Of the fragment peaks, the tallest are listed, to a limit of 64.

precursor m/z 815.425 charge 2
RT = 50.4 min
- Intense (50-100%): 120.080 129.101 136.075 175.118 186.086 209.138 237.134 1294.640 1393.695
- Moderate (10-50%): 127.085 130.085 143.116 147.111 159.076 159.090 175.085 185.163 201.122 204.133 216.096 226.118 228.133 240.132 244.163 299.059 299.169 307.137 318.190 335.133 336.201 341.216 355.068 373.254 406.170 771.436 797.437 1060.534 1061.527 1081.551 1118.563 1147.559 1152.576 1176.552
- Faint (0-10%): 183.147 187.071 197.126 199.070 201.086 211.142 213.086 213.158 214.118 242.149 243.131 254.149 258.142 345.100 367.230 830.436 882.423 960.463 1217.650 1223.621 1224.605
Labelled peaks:
| m/z | ion |
|---|---|
| 175.118 | y1 +R |
| 373.254 | y3 +VV |
| 1147.559 | y11 |
| 1294.640 | y12 +F |
| 1393.695 | y13 +V |
| 237.134 | b2 +HV |
| 336.201 | b3 +V |
| 318.190 | b3-18 |
| 209.138 | a2 |
| 120.080 | imm. F |
What it could be:
- HVVFGSVVEGMDVVR (confidence 0.90)
Modifications: none
Calculated mass: 1628.8345 Da
Intensity explained: 39%
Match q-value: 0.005
Taxon: Phaeodactylum tricornutum
Measured neutral mass: 1628.835 Da

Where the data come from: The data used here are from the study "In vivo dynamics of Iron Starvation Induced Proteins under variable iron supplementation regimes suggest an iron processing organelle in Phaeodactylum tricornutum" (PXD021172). The origin of the sample is Phaeodactylum tricornutum. Experimental condition: material: cells. Digestion protease: trypsin. The instrument in this experiment was Q Exactive Plus.